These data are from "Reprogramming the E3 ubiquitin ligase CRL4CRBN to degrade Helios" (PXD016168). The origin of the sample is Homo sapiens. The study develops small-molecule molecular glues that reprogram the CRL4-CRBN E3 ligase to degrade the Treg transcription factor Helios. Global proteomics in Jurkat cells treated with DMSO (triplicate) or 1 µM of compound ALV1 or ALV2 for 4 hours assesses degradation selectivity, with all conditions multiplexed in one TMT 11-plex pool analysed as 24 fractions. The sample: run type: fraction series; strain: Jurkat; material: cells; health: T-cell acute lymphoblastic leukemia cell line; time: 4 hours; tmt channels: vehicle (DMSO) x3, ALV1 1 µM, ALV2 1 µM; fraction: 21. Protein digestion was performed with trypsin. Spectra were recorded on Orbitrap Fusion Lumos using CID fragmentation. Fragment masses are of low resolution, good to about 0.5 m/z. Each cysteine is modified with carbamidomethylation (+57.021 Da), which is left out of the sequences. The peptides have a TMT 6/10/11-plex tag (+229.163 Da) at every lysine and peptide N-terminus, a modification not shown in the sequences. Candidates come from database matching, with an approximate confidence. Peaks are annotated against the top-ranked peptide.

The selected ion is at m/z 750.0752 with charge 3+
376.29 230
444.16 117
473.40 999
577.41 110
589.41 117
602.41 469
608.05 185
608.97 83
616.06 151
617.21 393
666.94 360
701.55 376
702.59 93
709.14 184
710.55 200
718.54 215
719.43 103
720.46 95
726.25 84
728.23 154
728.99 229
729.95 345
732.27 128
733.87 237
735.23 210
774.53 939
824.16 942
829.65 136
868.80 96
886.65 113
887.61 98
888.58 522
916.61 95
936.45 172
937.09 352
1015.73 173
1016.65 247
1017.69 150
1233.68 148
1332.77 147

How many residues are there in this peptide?
17 residues.

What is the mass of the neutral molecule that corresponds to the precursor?
2247.204 Da, calculated as (m/z − 1.00728) × 3.

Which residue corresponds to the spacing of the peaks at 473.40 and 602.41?
The gap equals 129.01 and corresponds to glutamate (E), which has a residue mass of 129.04.

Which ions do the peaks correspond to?
376.29 -> y1 +K, 473.40 -> y2 +P, 602.41 -> y3 +E, 701.55 -> y4 +V, 829.65 -> y6 +GA, 916.61 -> y7 +S, 1015.73 -> y8 +V, 577.41 -> b3 +VTF, 1233.68 -> b9, 617.21 -> b9^2, 1332.77 -> b10 +V, 666.94 -> b10^2, 710.55 -> b11^2 +S, 774.53 -> b13^2 +GA, 824.16 -> b14^2 +V, 888.58 -> b15^2 +E, 937.09 -> b16^2 +P, 729.95 -> b12-18^2, 702.59 -> y4 13C

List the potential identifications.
{"VTFPSDEDIVSGAVEPK": "very strong, 99%"}

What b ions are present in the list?
b3, b9, b10, b11, b13, b14, b15 and b16.

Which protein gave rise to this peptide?
Protein phosphatase 1 regulatory subunit 37 (PPP1R37, O75864), residues 46 to 62.